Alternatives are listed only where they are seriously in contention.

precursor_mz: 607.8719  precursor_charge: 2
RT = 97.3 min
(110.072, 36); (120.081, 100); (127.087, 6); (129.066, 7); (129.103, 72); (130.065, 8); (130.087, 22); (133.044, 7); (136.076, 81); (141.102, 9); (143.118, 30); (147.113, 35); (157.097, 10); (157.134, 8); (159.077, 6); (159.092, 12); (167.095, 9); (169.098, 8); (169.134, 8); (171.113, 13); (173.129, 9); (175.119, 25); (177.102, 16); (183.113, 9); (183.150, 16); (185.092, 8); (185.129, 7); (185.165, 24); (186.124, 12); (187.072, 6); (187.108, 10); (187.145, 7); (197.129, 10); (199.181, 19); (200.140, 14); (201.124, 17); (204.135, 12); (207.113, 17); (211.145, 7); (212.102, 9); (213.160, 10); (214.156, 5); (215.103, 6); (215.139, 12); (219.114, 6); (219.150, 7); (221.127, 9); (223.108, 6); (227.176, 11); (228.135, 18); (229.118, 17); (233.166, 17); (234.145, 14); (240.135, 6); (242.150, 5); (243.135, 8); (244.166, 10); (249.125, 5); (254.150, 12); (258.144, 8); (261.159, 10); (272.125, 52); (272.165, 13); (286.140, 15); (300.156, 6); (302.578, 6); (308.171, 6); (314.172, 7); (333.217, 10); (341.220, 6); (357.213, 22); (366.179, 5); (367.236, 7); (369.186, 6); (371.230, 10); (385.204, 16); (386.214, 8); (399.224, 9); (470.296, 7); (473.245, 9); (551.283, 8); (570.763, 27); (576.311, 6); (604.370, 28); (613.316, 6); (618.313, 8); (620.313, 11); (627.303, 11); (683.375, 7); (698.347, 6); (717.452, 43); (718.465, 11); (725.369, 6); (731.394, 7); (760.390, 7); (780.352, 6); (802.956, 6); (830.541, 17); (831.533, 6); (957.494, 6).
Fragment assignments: 129.103 -> a2+ | 130.087 -> y1-NH3+ | 147.113 -> y1+ | 157.097 -> b2+ | 234.145 -> y2+ | 272.125 -> b3+ | 286.140 -> GDL internal | 333.217 -> y3+ | 357.213 -> a4+ | 371.230 -> GTIV internal | 385.204 -> b4+ | 399.224 -> GDLI internal | 604.370 -> y6+ | 717.452 -> y7+ | 830.541 -> y8+
Proposed peptide: VGDLIIGTIVSK (confident, 99%)
Formula: C55H99N13O17
Calculated monoisotopic mass: 1213.7282 Da
Mass error: +0.9 ppm
Explained intensity: 27%
Backbone bonds with an ion: 8 of 11
Protein match: Tetratricopeptide repeat protein 14 (GEV33_012922, A0A8J6H9V0)
Location: 132-143
Precursor neutral mass: 1213.729 Da

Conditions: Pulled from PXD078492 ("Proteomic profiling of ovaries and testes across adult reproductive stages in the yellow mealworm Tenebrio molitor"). The specimen is from Tenebrio molitor. Sample details: material: ovary; time: 1 days post-eclosion. The proteins underwent trypsin digestion. The fragmentation method was HCD, and the measurements were made on Q Exactive HF.